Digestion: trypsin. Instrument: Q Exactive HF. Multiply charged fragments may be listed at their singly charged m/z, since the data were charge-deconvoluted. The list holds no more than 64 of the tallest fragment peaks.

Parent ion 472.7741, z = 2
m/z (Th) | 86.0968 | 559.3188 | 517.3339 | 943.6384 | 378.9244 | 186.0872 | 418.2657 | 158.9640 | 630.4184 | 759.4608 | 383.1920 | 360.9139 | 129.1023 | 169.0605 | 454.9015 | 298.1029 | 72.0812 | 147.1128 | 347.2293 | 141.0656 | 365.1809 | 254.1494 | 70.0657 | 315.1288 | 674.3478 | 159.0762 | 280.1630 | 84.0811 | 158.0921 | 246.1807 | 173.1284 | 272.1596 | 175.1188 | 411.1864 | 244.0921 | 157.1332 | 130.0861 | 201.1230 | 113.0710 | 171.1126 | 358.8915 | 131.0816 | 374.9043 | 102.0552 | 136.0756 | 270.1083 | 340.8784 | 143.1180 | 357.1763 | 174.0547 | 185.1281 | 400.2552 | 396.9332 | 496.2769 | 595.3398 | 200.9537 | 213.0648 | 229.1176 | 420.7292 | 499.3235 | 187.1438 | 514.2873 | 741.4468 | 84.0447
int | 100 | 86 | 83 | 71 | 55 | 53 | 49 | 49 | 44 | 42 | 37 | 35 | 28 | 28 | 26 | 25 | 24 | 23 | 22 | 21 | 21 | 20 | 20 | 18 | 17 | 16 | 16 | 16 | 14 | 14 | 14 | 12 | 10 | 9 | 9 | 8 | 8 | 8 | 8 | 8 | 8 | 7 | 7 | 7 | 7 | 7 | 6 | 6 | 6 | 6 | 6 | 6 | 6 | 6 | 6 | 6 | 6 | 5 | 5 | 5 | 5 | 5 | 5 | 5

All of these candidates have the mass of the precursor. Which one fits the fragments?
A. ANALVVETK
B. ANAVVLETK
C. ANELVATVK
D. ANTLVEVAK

The answer is C. Matched b and y ions: 3 for A, 3 for B, 9 for C and 3 for D.

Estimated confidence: almost certain
Peak identities: 147.1128 is y1, 246.1807 is y2, 347.2293 is y3, 418.2657 is y4, 517.3339 is y5, 630.4184 is y6, 759.4608 is y7, 186.0872 is b2, 315.1288 is b3, 129.1023 is y1-H2O, 130.0861 is y1-NH3, 400.2552 is y4-H2O, 201.1230 is y4-NH3²⁺, 499.3235 is y5-H2O, 741.4468 is y7-H2O, 169.0605 is b2-NH3, 298.1029 is b3-NH3, 411.1864 is b4-NH3, 158.0921 is a2, 143.1180 is int(VA-CO), 171.1126 is int(VA), 244.0921 is int(NE), 254.1494 is int(VAT-H2O), 272.1596 is int(VAT), 357.1763 is int(NEL), 72.0812 is imm(V), 84.0447 is imm(E-H2O), 84.0811 is imm(K-NH3), 86.0968 is imm(L/I), 102.0552 is imm(E)